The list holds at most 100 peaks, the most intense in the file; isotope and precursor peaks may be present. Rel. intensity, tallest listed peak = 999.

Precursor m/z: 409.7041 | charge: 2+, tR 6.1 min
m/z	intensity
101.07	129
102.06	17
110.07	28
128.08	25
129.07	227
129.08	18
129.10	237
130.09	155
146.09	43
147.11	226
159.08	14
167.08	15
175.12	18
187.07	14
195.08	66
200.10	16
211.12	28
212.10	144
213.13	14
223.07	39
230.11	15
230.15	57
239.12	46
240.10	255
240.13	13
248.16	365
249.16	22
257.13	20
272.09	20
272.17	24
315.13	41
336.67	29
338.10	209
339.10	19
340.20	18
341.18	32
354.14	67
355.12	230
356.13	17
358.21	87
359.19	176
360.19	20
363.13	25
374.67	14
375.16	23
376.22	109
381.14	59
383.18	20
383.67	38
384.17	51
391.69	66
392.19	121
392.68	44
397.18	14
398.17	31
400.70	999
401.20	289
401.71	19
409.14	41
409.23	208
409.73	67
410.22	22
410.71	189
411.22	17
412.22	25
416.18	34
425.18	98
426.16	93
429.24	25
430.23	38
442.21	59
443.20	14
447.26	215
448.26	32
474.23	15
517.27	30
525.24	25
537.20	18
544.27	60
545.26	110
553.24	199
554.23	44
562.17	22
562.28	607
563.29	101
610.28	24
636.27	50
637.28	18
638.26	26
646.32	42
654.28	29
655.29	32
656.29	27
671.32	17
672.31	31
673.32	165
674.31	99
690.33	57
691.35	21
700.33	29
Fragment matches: 101.07 = a1 | 129.10 = y1-H2O | 130.09 = y1-NH3 | 147.11 = y1 | 159.08 = int DA-CO | 187.07 = int DA | 200.10 = int AQ | 212.10 = int QT-H2O | 230.11 = int QT | 230.15 = y2-H2O | 239.12 = b2-H2O | 240.10 = b2-NH3 | 248.16 = y2 | 249.16 = y2 isotope | 257.13 = b2 | 315.13 = int QDA | 336.67 = y6-H2O^2+ | 354.14 = b3-H2O | 355.12 = b3-NH3 | 356.13 = b3-NH3 isotope | 358.21 = y3-H2O | 359.19 = y3-NH3 | 376.22 = y3 | 400.70 = precursor-H2O^2+ | 401.20 = precursor-H2O^2+ isotope | 416.18 = int DAQT | 425.18 = b4-H2O | 426.16 = b4-NH3 | 429.24 = y4-H2O | 430.23 = y4-NH3 | 447.26 = y4 | 448.26 = y4 isotope | 544.27 = y5-H2O | 553.24 = b5-H2O | 554.23 = b5-H2O isotope | 562.28 = y5 | 563.29 = y5 isotope | 654.28 = b6-H2O | 673.32 = y6-NH3 | 690.33 = y6
Sequence: QQDAQTK
How sure: 99%
Modifications: none | Molecular formula: C32H55N11O14 | Theoretical neutral mass: 817.3930 Da | Mass error: +0.8 ppm | Bonds covered: 6 of 6 | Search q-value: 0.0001 | Protein match: Thioredoxin domain-containing protein (Amuc_1484, B2UL33) | Observed mass: 817.394 Da | Stretches of unproven order: none

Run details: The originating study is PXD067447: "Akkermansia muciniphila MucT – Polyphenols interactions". The sample material stems from Akkermansia muciniphila ATCC BAA-835. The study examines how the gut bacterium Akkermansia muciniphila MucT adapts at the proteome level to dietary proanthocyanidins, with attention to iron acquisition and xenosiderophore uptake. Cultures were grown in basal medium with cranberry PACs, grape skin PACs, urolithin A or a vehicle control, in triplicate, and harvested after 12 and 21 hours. Recorded for this sample: strain: MucT (ATCC BAA-835); material: cells; medium: basal medium; treatment: vehicle control; time: 21 h. The enzyme used for digestion was trypsin. Setup: Orbitrap Exploris 480, HCD.